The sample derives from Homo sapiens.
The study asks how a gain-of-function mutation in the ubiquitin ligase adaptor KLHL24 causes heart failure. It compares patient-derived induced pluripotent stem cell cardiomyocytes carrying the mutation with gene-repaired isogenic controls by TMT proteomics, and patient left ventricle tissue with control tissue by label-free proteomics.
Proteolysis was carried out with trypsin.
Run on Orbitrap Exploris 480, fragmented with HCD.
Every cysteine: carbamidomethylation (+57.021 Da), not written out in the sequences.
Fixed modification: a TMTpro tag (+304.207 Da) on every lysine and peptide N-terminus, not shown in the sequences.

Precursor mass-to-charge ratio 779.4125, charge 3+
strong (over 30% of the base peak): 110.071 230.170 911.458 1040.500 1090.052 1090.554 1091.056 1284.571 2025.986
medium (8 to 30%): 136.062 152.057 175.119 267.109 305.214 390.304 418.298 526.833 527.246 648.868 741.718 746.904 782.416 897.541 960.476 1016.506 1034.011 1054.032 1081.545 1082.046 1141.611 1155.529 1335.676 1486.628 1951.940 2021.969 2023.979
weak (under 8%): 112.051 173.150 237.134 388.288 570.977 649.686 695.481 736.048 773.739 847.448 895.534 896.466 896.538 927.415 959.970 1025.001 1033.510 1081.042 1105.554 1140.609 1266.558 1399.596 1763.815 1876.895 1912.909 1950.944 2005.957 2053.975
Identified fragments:
110.071: immonium H
305.214: cleaved tag
390.304: a1
418.298: b1
526.833: b4(2+)
527.246: y4
648.868: b6(2+)
773.739: precursor-NH3(3+)
782.416: y6
847.448: b9-NH3(2+)
911.458: y7
959.970: y13(2+)
960.476: y13(2+) 13C
1040.500: y8
1155.529: y9
1266.558: y10-H2O
1284.571: y10
1399.596: y11
1486.628: y12
Leading candidate: LKSDEDEERVHEEL
Conf.: very strong
Mods: only the fixed ones
Precursor mass error: +0.2 ppm
Explained intensity: 36%
Cleavages seen: 9 of 13
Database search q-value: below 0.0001
Taxon: Homo sapiens
Residues whose order the peaks leave open: R9-V10, H11-L14